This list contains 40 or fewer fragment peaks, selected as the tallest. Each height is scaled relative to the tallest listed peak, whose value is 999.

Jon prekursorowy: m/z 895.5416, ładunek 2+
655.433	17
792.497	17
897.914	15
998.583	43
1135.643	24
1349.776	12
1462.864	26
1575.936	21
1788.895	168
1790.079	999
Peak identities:
998.583: y10
1135.643: y11
1349.776: y12
1462.864: y13
1575.936: y14
655.433: b5
792.497: b6
1790.079: parent
Peptide: TLILK[hydroxyisobutyryl]HPGLSIGVVEK (0.40)

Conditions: Species sampled: Mus musculus. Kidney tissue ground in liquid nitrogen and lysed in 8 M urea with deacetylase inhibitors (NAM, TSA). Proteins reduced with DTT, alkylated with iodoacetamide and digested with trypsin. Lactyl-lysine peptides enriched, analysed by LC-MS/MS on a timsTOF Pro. Sample conditions: material: kidney. Protease: trypsin. The spectra were recorded on timsTOF Pro. Note that fragments of known charge are reported as if singly charged.